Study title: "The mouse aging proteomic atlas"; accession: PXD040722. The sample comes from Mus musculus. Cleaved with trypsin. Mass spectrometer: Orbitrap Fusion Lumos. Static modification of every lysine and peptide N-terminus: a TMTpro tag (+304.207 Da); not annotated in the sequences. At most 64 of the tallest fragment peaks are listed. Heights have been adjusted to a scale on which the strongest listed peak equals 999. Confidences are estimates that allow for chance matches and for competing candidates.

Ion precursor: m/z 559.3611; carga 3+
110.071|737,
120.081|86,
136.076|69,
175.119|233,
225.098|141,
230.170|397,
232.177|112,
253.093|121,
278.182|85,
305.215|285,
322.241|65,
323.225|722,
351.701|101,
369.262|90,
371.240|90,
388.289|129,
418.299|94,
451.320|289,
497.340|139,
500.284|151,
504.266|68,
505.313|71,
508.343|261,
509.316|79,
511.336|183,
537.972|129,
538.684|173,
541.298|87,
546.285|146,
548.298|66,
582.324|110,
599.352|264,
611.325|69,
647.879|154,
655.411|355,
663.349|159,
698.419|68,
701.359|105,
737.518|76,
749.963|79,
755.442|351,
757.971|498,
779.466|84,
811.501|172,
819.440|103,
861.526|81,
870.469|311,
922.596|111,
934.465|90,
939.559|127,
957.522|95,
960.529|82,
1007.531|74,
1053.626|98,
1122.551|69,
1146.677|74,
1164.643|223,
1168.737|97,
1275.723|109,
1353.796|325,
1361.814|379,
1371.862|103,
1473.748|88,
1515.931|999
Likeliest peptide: KQGVFGK
Probability correct: 99%
Other candidates: none
Modified residues: only the fixed ones | Molecular formula: C59[13C]21H133N13[15N]6O18 | Error: +0.7 ppm | Bonds covered: 6 of 6 | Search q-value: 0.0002 | Organism: Mus musculus
Annotated peaks: y3 = 655.411; y1 = 451.320; cleaved tag = 305.215; y2 = 508.343; b4^2 = 511.336; y5 = 811.501; y6 = 939.559; b3 = 922.596; b5 = 1168.737; b1^2 = 369.262; immonium F = 120.081; b1 = 737.518